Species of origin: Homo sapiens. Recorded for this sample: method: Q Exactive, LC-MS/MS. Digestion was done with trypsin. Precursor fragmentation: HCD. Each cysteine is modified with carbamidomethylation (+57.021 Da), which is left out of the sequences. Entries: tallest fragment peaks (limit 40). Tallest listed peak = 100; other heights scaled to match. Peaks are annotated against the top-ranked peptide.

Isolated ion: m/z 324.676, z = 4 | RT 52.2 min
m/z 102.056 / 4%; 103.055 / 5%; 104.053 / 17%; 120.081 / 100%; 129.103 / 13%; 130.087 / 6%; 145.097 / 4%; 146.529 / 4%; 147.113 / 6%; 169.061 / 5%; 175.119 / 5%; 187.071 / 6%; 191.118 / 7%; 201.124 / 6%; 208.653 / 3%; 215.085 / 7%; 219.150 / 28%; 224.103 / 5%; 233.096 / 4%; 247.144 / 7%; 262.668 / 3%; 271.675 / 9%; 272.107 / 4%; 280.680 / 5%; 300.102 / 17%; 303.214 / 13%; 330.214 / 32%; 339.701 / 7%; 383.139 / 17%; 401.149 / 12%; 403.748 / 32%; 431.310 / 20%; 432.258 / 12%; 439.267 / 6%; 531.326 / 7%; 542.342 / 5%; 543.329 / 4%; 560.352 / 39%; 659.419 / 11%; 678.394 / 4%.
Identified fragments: a1 = 102.056 | M immonium = 104.053 | F immonium = 120.081 | y1-H2O = 129.103 | y1-NH3 = 130.087 | y1 = 147.113 | b2-H2O = 169.061 | b2 = 187.071 | MT-H2O internal = 215.085 | FV-CO internal = 219.150 | MT internal = 233.096 | FV internal = 247.144 | y4-H2O^2 = 271.675 | y4^2 = 280.680 | b3-H2O = 300.102 | y2 = 303.214 | y5^2 = 330.214 | b4-H2O = 401.149 | y6^2 = 403.748 | y3 = 431.310 | y7^2 = 439.267 | y4-H2O = 542.342 | y4-NH3 = 543.329 | y4 = 560.352 | y5 = 659.419
Assignment: EGMTAFVEKRK [very strong, 99%]
Chemical formula: C56H94N16O17S
Theoretical neutral mass: 1294.6704 Da
Bond coverage: 8 of 10
Source protein: Enoyl-CoA hydratase, mitochondrial (ECHS1, P30084)
Residues: 274-284
Neutral mass: 1294.675 Da
Order not shown by the fragments: E1-G2, M3-T4